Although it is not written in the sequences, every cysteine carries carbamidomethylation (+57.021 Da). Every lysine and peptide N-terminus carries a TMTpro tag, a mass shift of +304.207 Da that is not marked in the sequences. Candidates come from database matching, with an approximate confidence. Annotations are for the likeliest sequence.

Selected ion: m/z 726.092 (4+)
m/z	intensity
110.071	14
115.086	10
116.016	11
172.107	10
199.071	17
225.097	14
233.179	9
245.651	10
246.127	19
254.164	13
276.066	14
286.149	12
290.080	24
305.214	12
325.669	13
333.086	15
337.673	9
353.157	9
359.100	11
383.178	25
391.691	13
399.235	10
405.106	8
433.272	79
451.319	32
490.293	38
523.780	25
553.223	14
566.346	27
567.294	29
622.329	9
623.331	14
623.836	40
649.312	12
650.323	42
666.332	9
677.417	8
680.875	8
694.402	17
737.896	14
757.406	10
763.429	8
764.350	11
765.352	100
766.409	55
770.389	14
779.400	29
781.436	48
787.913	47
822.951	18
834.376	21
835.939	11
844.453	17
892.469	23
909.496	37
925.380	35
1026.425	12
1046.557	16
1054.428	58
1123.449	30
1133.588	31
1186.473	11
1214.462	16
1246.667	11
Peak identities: 110.07 immonium H | 225.10 internal SH | 276.07 internal CD | 290.08 internal CE | 305.21 intact tag | 333.09 internal GCD | 353.16 internal SHQ | 405.11 internal DCE | 433.27 b1 | 451.32 y1 | 490.29 b2 | 523.78 y6++ | 566.35 y2 | 567.29 y7++ | 622.33 a3 | 623.84 y8++ | 650.32 b3 | 694.40 y3 | 763.43 y4-H2O | 765.35 b4 | 779.40 y12-NH3++ | 781.44 y4 | 787.91 y12++ | 835.94 y13-NH3++ | 844.45 y13++ | 892.47 y5-NH3 | 909.50 y5 | 925.38 b5 | 1026.43 a6 | 1046.56 y6 | 1054.43 b6 | 1133.59 y7 | 1214.46 b7 | 1246.67 y8
Best candidate: QGCDCECLGGGR(cit)ISHQSQDK
Estimated confidence: fairly high, 90%
Close rivals: none
Modifications: citrullination on R12
Calculated mass: 2900.3461 Da
Share of listed intensity explained: 68%
Bonds covered: 16 of 19
Protein: 14 kDa phosphohistidine phosphatase (PHPT1, Q9NRX4)
Protein positions: 67-86
Observed mass: 2900.339 Da
Order not fixed by the main ion series: G9-R12

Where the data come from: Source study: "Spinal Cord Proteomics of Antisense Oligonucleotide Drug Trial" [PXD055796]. The biological material was derived from Homo sapiens. The sample: run type: fraction series; material: spinal cord tissue; extract: high-pH reversed-phase peptide fraction; fraction: 49. Enzymatic digestion was performed using trypsin. Instrument = Orbitrap Astral; fragmentation = HCD.